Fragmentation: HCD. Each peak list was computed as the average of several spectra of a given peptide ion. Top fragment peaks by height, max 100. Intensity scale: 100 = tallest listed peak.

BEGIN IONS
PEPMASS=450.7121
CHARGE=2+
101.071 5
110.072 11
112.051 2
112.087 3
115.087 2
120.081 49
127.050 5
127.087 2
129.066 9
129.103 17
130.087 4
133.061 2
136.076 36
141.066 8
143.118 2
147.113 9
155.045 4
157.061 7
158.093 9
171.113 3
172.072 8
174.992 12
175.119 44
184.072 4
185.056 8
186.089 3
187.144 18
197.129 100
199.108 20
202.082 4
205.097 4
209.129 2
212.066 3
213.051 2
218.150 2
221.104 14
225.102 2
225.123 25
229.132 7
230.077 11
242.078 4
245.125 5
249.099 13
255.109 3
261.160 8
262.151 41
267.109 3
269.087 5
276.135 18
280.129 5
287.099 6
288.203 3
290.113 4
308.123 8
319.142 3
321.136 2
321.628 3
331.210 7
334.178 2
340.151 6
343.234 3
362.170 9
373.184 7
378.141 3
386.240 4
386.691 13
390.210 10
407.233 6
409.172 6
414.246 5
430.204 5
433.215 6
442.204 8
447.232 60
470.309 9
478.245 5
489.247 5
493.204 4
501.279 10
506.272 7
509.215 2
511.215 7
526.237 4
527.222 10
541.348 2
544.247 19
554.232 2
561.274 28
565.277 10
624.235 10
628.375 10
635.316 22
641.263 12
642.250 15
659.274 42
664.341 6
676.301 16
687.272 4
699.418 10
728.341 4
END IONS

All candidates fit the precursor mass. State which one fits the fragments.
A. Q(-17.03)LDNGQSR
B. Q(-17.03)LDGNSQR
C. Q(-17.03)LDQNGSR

A

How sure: 0.99
Labelled peaks: Q immonium at 101.071, R-NH3 immonium at 112.087, y1-NH3+ at 158.093, internal NG at 172.072, y1+ at 175.119, internal GQ at 186.089, a2+ at 197.129, internal DN-CO at 202.082, b2+ at 225.123, internal DN at 230.077, y2-NH3+ at 245.125, y2+ at 262.151, internal DNG at 287.099, b3+ at 340.151, y3-NH3+ at 373.184, y3+ at 390.210, y4-NH3+ at 430.204, y4+ at 447.232, b5-H2O+ at 493.204, b5+ at 511.215, y5-NH3+ at 544.247, y5+ at 561.274, y6-NH3+ at 659.274, y6+ at 676.301